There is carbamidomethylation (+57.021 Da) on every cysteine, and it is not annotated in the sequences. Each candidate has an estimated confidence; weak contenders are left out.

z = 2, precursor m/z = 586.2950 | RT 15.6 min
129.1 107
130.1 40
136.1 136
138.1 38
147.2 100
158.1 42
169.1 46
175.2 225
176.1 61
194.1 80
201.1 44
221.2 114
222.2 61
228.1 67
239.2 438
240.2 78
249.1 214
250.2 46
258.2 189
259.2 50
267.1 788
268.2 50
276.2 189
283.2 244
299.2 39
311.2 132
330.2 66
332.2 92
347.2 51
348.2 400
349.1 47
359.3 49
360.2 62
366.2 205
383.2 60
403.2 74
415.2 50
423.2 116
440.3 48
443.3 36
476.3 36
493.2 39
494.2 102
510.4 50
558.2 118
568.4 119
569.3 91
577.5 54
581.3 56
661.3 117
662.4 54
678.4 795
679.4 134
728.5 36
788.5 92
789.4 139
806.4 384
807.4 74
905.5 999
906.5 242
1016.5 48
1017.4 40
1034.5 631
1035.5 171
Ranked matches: {"HEVQPAYATR": "99%"}
Modified residues: none
Elemental formula: C51H78N16O16
Calculated mass: 1170.5782 Da
Bond coverage: 9 of 9
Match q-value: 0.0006
From protein: Egl nine homolog 1 (EGLN1, Q9GZT9)
Taxon: Homo sapiens
Precursor neutral mass: 1170.575 Da
Termini: one end was not made by the enzyme
Order taken from the database: none
Matched peaks: 136.1 = imm(Y); 158.1 = y1-NH3; 175.2 = y1; 239.2 = a2; 249.1 = b2-H2O; 258.2 = y2-H2O; 267.1 = b2; 276.2 = y2; 330.2 = y3-NH3; 347.2 = y3; 348.2 = b3-H2O; 366.2 = b3; 476.3 = b4-H2O; 493.2 = y4-NH3; 494.2 = b4; 510.4 = y4; 577.5 = parent-H2O 2+; 581.3 = y5; 661.3 = y6-NH3; 678.4 = y6; 679.4 = y6 isotope; 788.5 = y7-H2O; 789.4 = y7-NH3; 806.4 = y7; 905.5 = y8; 906.5 = y8 isotope; 1016.5 = y9-H2O; 1034.5 = y9; 1035.5 = y9 isotope

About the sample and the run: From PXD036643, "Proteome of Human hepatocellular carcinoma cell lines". Sample organism: Homo sapiens. The sample: run type: fraction series; strain: HCCLM3; material: cultured cells; health: hepatocellular carcinoma; medium: DMEM with 10% fetal bovine serum; extract: whole-cell lysate tryptic peptides, high-pH reversed-phase fractionated; fraction: 1. The sample was digested using trypsin. Which instrument and fragmentation? Q Exactive HF and HCD. Fragment masses are of low resolution, good to about 0.5 m/z.